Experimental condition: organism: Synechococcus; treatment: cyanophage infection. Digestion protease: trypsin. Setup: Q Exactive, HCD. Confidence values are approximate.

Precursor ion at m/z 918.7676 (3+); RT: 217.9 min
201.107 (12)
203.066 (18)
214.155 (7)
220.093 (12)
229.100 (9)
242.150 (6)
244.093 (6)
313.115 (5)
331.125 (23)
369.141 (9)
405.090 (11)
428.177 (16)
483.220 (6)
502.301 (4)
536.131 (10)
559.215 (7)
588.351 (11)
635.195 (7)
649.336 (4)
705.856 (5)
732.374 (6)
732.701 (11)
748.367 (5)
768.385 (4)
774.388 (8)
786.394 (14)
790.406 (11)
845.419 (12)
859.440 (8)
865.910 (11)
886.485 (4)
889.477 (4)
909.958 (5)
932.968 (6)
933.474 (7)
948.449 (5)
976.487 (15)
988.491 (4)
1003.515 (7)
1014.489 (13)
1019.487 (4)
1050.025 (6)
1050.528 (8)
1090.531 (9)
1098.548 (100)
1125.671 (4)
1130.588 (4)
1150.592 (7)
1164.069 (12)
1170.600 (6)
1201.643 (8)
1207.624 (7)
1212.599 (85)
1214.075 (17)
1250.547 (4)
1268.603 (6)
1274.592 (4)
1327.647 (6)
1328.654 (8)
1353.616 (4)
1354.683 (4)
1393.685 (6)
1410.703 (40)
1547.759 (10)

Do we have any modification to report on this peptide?
No.

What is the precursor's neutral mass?
Subtract 1.00728 from the m/z and multiply the result by 3: 2753.281 Da.

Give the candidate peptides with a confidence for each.
SDQPMPFSFGLHPYFNVSDLAQTR - 90%

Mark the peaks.
- 588.351: y5
- 790.406: y7
- 889.477: y8
- 1003.515: y9
- 1150.592: y10
- 1410.703: y12
- 705.856: y12^2
- 1547.759: y13
- 774.388: y13^2
- 859.440: y15^2
- 932.968: y16^2
- 976.487: y17^2
- 1050.025: y18^2
- 1098.548: y19^2
- 1164.069: y20^2
- 1212.599: y21^2
- 203.066: b2
- 331.125: b3
- 428.177: b4
- 559.215: b5
- 1393.685: y12-NH3
- 313.115: b3-H2O
- 201.107: internal PM-CO
- 229.100: internal PM
- 244.093: internal DQ
- 649.336: internal PFSFGL
- 933.474: y16^2 isotope
- 1050.528: y18^2 isotope